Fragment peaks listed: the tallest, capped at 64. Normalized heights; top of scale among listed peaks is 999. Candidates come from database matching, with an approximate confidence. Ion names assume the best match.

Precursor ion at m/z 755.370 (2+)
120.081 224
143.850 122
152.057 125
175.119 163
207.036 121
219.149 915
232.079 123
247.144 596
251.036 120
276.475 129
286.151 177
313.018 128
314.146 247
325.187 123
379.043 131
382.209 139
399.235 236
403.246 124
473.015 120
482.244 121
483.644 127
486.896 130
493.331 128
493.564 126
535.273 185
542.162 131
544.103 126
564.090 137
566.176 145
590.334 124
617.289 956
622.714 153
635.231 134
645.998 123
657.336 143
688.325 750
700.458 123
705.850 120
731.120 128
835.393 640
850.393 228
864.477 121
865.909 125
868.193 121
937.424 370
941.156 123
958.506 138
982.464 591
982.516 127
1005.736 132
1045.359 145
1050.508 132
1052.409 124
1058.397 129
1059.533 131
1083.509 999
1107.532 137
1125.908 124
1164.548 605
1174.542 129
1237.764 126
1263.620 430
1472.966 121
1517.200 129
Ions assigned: 175.119 y1 +R, 617.289 y5, 688.325 y6 +A, 835.393 y7 +F, 982.464 y8 +F, 1083.509 y9 +T, 314.146 b5, 286.151 y2-H2O, 657.336 b8-H2O, 1059.533 b12-H2O, 120.081 Imm-F
Rank 1: GAAGGLTFFAPSEER (prob. 0.99)
Chemical formula: C67H100N18O22; Monoisotopic mass: 1508.7260 Da; Share of listed intensity explained: 35%; Backbone bonds with an ion: 7 of 14; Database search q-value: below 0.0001; Species: Chlamydomonas reinhardtii; Precursor neutral mass: 1508.725 Da

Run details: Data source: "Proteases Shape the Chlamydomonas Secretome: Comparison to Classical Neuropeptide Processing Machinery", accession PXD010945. The material is from Chlamydomonas reinhardtii. Experimental condition: material: soluble secretome of mating gametes; extract: SDS-PAGE gel slice, tryptic digest. Cleavage enzyme: trypsin. Recorded on Orbitrap Fusion.